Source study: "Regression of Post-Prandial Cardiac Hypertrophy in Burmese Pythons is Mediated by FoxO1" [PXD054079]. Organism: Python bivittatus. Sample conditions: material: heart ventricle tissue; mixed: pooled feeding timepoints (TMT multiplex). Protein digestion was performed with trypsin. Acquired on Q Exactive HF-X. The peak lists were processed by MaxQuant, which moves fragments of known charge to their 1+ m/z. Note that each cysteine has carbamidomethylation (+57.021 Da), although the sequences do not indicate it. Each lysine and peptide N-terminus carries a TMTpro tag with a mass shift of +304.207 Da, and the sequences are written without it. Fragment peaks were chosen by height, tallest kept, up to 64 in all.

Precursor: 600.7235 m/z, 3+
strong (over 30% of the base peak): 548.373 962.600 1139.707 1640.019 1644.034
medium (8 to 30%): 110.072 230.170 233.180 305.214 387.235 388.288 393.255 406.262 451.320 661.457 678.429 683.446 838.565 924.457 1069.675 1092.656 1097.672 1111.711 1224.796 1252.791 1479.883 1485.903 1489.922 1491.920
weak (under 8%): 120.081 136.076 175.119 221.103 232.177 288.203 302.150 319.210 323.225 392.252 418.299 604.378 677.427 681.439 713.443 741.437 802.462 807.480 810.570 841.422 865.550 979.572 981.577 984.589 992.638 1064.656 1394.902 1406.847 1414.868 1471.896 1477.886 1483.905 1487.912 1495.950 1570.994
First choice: TKPGFLPK (99%)
Modifications: only the fixed ones
From protein: Protein PRRC2C isoform X1 (PRRC2C, A0A9F5MTV7)
Location: 1347-1354
Organism: Python bivittatus
Measured neutral mass: 1799.149 Da
Assignments: 120.08: immonium F | 302.15: internal PGF | 305.21: intact tag | 406.26: b1 | 451.32: y1 | 548.37: y2 | 661.46: y3 | 810.57: a2 | 838.57: b2 | 865.55: y5 | 962.60: y6 | 992.64: b4 | 1111.71: a5 | 1139.71: b5 | 1224.80: a6 | 1252.79: b6 | 1394.90: y7